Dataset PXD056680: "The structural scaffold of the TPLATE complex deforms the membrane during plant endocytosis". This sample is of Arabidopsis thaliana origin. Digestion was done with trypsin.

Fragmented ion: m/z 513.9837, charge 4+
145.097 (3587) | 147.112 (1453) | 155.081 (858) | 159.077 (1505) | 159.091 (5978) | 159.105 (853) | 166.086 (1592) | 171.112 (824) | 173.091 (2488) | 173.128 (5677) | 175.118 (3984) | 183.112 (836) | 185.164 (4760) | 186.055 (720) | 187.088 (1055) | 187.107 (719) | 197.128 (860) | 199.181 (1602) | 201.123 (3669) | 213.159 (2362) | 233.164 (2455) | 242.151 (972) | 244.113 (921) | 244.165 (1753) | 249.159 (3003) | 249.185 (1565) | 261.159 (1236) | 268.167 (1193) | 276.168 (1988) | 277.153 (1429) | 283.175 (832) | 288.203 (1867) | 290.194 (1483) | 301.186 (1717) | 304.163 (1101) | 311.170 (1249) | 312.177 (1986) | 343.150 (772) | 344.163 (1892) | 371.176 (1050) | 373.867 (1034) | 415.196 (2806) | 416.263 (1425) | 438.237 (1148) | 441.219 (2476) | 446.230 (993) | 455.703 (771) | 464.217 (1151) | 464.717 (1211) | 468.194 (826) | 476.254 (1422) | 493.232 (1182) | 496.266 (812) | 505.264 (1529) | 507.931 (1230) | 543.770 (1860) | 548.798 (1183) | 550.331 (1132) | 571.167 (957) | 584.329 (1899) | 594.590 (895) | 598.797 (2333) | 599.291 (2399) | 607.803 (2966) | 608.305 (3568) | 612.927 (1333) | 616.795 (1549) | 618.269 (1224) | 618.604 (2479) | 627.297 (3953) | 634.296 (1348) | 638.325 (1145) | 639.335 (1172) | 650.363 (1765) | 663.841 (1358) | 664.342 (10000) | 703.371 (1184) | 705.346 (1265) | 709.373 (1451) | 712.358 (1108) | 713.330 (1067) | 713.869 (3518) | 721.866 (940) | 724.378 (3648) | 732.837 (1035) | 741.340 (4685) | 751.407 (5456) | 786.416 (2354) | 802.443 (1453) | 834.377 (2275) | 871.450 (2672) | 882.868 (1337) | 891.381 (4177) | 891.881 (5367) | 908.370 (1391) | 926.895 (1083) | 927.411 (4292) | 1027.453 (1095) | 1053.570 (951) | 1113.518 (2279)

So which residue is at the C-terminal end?
R, that is, arginine.

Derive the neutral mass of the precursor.
Take the m/z, subtract 1.00728, multiply what remains by 4, and you get 2051.906 Da.

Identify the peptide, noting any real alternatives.
VTADDSDHVSVWNWEHR - 99%

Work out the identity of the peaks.
175.118 (y1), 312.177 (y2), 441.219 (y3), 627.297 (y4), 741.340 (y5), 371.176 (y5²⁺), 927.411 (y6), 464.217 (y6²⁺), 1113.518 (y8), 732.837 (y11²⁺), 891.381 (y14²⁺), 594.590 (y14³⁺), 926.895 (y15²⁺), 618.269 (y15³⁺), 201.123 (b2), 455.703 (y6-NH3²⁺), 882.868 (y14-NH3²⁺), 183.112 (b2-H2O), 173.128 (a2), 244.165 (a3), 159.091 (immonium W), 464.717 (y6²⁺ M+1), 618.604 (y15³⁺ M+1), 891.881 (y14²⁺ M+1)

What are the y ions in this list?
y1, y2, y3, y4, y5, y6, y8, y11, y14 and y15.

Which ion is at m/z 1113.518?
m/z 1113.518 is identified as y8, representing the last 8 residues (SVWNWEHR), charge 1+.

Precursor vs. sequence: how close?
The computed m/z is 513.9844; the error is therefore -1.4 ppm.